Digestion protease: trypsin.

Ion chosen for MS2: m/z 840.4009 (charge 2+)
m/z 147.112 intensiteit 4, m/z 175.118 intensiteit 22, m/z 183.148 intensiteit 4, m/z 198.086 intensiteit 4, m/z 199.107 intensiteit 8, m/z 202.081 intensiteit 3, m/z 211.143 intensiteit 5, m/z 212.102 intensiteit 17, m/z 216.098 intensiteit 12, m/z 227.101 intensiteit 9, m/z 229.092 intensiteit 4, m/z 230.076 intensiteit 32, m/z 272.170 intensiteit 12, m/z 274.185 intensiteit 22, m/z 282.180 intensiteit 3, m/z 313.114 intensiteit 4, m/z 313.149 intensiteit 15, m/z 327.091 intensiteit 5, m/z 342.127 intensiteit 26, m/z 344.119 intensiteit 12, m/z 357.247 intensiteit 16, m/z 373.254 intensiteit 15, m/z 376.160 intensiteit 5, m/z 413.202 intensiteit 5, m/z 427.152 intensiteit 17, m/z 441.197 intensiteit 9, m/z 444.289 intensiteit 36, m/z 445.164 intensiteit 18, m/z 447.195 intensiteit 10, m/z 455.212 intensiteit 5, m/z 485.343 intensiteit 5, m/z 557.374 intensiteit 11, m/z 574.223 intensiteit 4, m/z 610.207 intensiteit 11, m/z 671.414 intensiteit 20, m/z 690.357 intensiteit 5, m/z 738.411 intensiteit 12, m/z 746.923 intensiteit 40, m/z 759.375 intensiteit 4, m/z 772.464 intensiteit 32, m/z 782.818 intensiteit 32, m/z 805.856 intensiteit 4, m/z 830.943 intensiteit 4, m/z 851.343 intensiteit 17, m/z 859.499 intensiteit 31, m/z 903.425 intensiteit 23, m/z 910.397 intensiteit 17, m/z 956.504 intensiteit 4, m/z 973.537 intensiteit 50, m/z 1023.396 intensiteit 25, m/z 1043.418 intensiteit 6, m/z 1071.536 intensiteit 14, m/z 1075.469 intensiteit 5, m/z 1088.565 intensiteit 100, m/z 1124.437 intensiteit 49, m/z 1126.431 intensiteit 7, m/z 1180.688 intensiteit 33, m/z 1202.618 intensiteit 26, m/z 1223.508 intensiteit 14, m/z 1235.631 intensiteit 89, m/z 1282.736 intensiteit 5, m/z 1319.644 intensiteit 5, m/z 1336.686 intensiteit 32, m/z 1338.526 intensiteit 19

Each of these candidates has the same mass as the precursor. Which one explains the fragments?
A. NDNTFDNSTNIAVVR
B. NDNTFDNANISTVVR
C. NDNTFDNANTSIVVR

Answer: A
Count the b and y ions that match: 15 for A, 11 for B and 11 for C.

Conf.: 0.99
Marked peaks: 175.118 (y1+), 198.086 (int. NT-H2O), 202.081 (a2+), 216.098 (int. NT), 230.076 (b2+), 274.185 (y2+), 327.091 (b3-NH3+), 344.119 (b3+), 373.254 (y3+), 427.152 (b4-H2O+), 444.289 (y4+), 445.164 (b4+), 557.374 (y5+), 574.223 (b5-H2O+), 671.414 (y6+), 772.464 (y7+), 859.499 (y8+), 956.504 (y9-NH3+), 973.537 (y9+), 1071.536 (y10-NH3+), 1088.565 (y10+), 1235.631 (y11+), 1319.644 (y12-NH3+), 1336.686 (y12+)